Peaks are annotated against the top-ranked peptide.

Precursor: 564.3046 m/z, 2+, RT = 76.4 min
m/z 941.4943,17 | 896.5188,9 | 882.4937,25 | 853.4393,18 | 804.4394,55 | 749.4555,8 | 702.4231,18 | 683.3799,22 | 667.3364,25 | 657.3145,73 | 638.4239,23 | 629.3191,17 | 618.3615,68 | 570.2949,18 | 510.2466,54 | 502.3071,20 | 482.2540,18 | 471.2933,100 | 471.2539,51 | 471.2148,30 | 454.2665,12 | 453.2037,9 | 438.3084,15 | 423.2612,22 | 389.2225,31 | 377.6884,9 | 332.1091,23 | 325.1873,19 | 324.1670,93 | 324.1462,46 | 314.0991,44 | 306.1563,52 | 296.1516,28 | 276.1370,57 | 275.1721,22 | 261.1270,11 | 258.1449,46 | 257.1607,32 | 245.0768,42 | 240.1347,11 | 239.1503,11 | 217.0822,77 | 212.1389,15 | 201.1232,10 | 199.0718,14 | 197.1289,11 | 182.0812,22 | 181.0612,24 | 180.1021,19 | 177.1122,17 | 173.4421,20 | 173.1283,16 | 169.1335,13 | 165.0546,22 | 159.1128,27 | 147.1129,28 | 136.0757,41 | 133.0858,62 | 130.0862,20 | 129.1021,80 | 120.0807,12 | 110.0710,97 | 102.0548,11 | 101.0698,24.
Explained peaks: 147.1129: y1 | 275.1721: y2 | 471.2933: y4 | 618.3615: y5 | 804.4394: y6 | 941.4943: y7 | 471.2539: y7^2 | 324.1670: b3 | 510.2466: b4 | 657.3145: b5 | 377.6884: b6^2 | 853.4393: b7 | 129.1021: y1-H2O | 130.0862: y1-NH3 | 257.1607: y2-H2O | 258.1449: y2-NH3 | 454.2665: y4-NH3 | 306.1563: b3-H2O | 159.1128: a2 | 482.2540: a4 | 629.3191: a5 | 169.1335: int PV-CO | 197.1289: int PV | 296.1516: int HW-CO | 324.1462: int HW | 325.1873: int PVQ | 471.2148: int HWF | 101.0698: imm Q | 110.0710: imm H | 120.0807: imm F
Putative peptide: SVHWFPVQK
Confidence: confident, 99%
Modified residues: none
Calculated monoisotopic mass: 1126.5924 Da
Backbone bonds with an ion: 7 of 8
Taxon: Homo sapiens
Probable co-eluting peptide: DESLLM(ox)KLY, 2+, precursor 564.29. Ions: 182.0812: y1 | 245.0768: b2 | 332.1091: b3 | 423.2612: y3 | 570.2949: y4 | 683.3799: y5

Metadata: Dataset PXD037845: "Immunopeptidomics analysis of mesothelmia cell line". Species: Homo sapiens. Cryomilled cells lysed in IGEPAL buffer; HLA-I complexes captured with W6/32 antibody, eluted with 10% acetic acid, RP-HPLC fractionated into 48 fractions concatenated to 10; nanoLC C18 Orbitrap Fusion DDA, HCD, no enzyme. The peptides were not produced by a protease digestion step. Instrument | Orbitrap Fusion.